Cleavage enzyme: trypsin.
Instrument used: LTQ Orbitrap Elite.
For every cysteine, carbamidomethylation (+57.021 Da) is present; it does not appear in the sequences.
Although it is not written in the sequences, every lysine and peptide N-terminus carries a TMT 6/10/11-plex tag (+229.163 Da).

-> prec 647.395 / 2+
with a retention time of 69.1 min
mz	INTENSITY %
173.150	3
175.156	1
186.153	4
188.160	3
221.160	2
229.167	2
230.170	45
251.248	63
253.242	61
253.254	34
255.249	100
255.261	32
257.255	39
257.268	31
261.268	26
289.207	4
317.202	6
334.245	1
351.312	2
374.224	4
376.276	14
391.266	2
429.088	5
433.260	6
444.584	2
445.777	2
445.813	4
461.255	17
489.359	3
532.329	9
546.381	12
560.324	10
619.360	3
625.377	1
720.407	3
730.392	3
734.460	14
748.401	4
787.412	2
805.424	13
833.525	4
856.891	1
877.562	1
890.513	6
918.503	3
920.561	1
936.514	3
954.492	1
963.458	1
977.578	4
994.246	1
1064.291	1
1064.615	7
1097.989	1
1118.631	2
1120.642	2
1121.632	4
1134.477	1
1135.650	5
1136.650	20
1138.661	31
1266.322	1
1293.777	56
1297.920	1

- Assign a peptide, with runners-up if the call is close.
  SGSVSTGLK, very strong

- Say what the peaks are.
  - 376.28: y1 +K
- 489.36: y2 +L
- 546.38: y3 +G
- 734.46: y5 +ST
- 833.53: y6 +V
- 920.56: y7 +S
- 977.58: y8 +G
- 317.20: b1 +S
- 374.22: b2 +G
- 461.26: b3 +S
- 560.32: b4 +V
- 748.40: b6 +ST
- 805.42: b7 +G
- 918.50: b8 +L
- 730.39: b6-H2O
- 787.41: b7-H2O
- 289.21: a1
- 433.26: a3
- 532.33: a4
- 720.41: a6
- 890.51: a8
- 1293.78: parent
- 230.17: intact tag

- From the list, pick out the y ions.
  y1, y2, y3, y5, y6, y7 and y8.

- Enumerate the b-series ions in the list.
  b1, b2, b3, b4, b6, b7 and b8.

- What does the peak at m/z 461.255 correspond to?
  m/z 461.255 represents b3, namely the first 3 residues (SGS), charge 1+.

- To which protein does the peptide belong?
  Eukaryotic translation elongation factor 2 (A0A3Q2CGI9), residues 423 to 431 (other genes whose proteins hold it: 1).